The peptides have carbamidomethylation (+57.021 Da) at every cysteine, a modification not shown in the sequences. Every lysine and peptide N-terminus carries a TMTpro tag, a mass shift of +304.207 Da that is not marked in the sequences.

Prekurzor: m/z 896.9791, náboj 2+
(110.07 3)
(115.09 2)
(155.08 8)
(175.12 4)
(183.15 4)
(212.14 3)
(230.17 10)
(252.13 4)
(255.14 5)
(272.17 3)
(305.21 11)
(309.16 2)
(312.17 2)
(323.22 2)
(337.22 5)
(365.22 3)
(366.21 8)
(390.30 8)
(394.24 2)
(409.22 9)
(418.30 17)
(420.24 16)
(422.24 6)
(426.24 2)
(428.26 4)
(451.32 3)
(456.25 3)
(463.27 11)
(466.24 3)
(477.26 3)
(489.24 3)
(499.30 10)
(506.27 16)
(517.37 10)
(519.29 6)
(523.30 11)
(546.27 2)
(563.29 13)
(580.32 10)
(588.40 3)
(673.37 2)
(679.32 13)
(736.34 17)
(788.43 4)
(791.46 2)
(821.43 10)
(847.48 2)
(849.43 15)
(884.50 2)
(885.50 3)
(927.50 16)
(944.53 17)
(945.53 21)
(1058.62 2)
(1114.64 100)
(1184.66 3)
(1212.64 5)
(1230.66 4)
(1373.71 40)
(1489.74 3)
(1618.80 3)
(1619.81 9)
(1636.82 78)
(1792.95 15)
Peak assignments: 175.12: y1; 272.17: y2; 426.24: y4; 523.30: y5; 580.32: y6; 847.48: y9; 944.53: y10; 1114.64: y12; 1373.71: y15; 420.24: b1; 477.26: b2; 679.32: b4; 736.34: b5; 849.43: b6; 255.14: y2-NH3; 312.17: y3-NH3; 409.22: y4-NH3; 506.27: y5-NH3; 563.29: y6-NH3; 927.50: y10-NH3; 1212.64: y13-NH3; 821.43: a6; 1792.95: precursor; 155.08: internal-PG; 252.13: internal-PGP; 309.16: internal-GPPG; 365.22: internal-IPGP; 422.24: internal-PGPIG; 519.29: internal-PGPIGP; 305.21: cleaved tag
Top candidate: DGSN(+0.98)GIPGPIGPPGPR
P(correct): 99%
Other candidates: none found
Molecular formula: C72[13C]7H126N20[15N]2O25
Theoretical neutral mass: 1791.9440 Da
Error: -0.2 ppm
Intensity explained: 60%
Protein match: Collagen alpha-1(II) chain (Col2a1, P28481)
Position in protein: 1175-1190
Residues whose order the peaks leave open: S3-N4, G8-I10, P13-G14

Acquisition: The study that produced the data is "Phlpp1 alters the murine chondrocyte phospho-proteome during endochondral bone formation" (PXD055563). The sample was taken from Mus musculus. Experimental condition: material: chondrocytes; extract: total protein (unenriched); fraction: 06. Cleavage enzyme: trypsin. The spectra were recorded on Orbitrap Fusion Lumos.